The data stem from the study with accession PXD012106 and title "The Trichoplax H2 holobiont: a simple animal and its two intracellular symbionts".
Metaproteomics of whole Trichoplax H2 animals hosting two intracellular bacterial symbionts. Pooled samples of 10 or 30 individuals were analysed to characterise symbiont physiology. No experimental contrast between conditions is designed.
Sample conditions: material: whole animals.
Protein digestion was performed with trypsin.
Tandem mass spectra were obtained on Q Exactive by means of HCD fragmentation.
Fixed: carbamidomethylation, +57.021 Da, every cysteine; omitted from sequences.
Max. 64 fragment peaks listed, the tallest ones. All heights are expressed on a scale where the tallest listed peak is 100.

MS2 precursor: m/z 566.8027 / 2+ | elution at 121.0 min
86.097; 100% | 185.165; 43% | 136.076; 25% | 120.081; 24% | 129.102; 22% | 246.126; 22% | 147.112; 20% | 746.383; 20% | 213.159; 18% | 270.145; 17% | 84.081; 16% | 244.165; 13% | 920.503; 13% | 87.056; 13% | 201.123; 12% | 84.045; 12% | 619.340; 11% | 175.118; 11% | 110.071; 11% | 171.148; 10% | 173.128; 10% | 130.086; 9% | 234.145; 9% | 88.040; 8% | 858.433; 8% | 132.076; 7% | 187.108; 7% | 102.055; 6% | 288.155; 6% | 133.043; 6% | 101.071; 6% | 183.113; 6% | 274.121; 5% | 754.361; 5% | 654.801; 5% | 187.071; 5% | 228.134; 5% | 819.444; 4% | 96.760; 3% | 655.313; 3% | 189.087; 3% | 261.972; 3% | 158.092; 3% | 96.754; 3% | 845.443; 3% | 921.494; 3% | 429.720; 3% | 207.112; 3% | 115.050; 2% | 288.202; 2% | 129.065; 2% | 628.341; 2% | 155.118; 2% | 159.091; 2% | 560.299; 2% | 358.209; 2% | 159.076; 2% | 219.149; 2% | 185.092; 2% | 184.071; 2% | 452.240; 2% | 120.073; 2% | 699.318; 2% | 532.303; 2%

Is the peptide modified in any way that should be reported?
Nope.

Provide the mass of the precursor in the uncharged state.
1131.591 Da [(m/z − 1.00728) × 2].

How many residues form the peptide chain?
10 residues in total.

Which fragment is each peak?
147.11 [y1] | 244.17 [y2] | 358.21 [y3] | 560.30 [y5] | 746.38 [y6] | 845.44 [y7] | 288.16 [b3] | 129.10 [y1-H2O] | 130.09 [y1-NH3] | 270.15 [b3-H2O] | 84.08 [K-NH3 immonium] | 86.10 [L/I immonium] | 87.06 [N immonium] | 159.09 [W immonium]

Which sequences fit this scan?
SSLVWTTNPK
Est. probability: 0.95